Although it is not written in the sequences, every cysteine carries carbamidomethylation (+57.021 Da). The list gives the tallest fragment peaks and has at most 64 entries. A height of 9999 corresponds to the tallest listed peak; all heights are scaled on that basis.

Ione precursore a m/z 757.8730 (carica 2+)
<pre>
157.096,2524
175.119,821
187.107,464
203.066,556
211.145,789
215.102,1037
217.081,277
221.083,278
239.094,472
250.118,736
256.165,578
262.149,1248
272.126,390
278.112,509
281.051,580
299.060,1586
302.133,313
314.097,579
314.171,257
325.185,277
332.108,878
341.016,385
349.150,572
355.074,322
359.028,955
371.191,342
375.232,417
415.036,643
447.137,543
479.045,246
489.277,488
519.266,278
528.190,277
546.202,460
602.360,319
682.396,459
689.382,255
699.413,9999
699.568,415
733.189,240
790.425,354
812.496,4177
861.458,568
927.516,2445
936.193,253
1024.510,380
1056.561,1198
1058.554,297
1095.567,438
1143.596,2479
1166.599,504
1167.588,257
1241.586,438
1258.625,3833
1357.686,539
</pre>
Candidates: {"NYAAAYATGLLCAR": "probable, 90%"}
PTMs: only the fixed ones
Elemental formula: C66H103N19O20S
Theoretical neutral mass: 1513.7347 Da
Precursor mass error: -2.2 ppm
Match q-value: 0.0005
Residues whose order the peaks leave open: N1-Y2, G9-L10, L11-A13
Ion assignments:
y1 175.119
a2 250.118
b2 278.112
b3 349.150
y4 519.266
y6 689.382
y7 790.425
y8 861.458
y9 1024.510
y10 1095.567
y11 1166.599

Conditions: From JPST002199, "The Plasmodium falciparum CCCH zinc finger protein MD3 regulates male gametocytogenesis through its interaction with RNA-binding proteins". Recorded for this sample: organism: Plasmodium falciparum. The protease here was trypsin. Frag. method: HCD.